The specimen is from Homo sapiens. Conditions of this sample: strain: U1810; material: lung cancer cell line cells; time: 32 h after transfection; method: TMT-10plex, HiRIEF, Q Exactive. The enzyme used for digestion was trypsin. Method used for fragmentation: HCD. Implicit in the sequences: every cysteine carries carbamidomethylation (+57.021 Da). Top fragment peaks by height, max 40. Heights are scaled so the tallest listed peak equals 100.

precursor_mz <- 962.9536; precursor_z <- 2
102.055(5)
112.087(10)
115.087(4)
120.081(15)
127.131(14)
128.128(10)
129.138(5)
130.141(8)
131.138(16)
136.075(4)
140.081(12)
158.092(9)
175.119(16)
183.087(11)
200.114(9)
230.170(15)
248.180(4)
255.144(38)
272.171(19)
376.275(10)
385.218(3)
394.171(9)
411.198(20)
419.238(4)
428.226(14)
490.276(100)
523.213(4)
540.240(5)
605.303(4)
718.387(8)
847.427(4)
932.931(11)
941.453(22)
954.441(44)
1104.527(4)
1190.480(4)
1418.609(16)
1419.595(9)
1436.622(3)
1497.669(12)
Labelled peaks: 175.119 y1; 272.171 y2; 419.238 y3; 490.276 y4; 605.303 y5; 718.387 y6; 847.427 y7; 1104.527 y9; 1497.669 y12; 200.114 b1; 428.226 b3; 158.092 y1-17; 255.144 y2-17; 411.198 b3-17; 540.240 b4-17; 1418.609 b11-17; 954.441 precursor-17^2+; 102.055 Imm-E; 112.087 Imm-R-17; 120.081 Imm-F; 136.075 Imm-Y
Sequences that fit:
1. [Carbamyl]-RLDEYTQEEIDAFPR [0.99]
Modified residues: carbamylation on the N-terminus
Theoretical neutral mass: 1923.8963 Da
Precursor mass error: -1.9 ppm
Protein's organism: Homo sapiens
Measured neutral mass: 1923.893 Da
Residues the ladder does not order: L2-D3, E4-T6, Q7-E8